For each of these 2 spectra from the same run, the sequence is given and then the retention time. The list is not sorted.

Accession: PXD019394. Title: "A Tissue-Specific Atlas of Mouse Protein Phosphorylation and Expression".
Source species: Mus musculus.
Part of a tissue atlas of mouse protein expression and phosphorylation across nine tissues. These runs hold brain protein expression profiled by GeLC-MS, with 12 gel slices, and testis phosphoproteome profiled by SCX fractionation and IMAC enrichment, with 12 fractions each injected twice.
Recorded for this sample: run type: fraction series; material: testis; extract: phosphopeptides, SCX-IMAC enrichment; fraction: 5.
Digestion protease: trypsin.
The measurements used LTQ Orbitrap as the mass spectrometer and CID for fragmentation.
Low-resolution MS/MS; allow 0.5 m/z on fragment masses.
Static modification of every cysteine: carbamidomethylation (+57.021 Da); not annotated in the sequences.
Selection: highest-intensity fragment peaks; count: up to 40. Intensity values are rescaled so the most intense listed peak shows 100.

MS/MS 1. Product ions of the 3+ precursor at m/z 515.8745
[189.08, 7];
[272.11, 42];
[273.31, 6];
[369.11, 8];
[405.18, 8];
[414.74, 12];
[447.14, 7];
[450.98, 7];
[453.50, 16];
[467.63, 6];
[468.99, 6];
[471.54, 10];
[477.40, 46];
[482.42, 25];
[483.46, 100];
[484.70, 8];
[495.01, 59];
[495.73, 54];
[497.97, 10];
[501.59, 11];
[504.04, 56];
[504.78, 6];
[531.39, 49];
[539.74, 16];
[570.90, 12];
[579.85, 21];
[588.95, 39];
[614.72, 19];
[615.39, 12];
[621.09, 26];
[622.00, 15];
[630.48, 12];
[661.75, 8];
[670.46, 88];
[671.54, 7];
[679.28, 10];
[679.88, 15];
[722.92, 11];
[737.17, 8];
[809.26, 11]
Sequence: TSES(+79.97)PARGPSGS(+79.97)PR - very likely, 95%
Identified fragments:
ion	m/z
y2	272.11
y4	495.73
y7	737.17
y7 2+	369.11
y10 2+	531.39
y11 2+	614.72
y12 2+	679.28
y13 2+	722.92
b2	189.08
b7	809.26
b7 2+	405.18
b12-H3PO4 2+	588.95
prec-H3PO4 3+	483.46
Retention time: 25.1 min

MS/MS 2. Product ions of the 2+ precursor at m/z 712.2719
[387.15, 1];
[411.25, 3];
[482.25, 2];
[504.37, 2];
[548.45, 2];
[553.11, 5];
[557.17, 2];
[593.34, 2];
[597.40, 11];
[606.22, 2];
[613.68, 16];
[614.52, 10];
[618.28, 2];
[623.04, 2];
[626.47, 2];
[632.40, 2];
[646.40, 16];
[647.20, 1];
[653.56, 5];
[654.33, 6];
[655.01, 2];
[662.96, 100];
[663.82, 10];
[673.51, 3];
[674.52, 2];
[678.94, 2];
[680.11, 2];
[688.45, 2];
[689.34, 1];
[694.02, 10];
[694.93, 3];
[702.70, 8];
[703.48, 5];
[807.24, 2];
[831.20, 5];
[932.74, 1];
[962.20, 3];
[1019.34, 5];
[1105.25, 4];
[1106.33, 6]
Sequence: TSESGMDYAAS(+79.97)PK - very likely, 90%
Identified fragments:
ion	m/z
y3	411.25
y5	553.11
y7	831.20
y8	962.20
y9	1019.34
y10	1106.33
prec-H3PO4 2+	662.96
Retention time: 30.6 min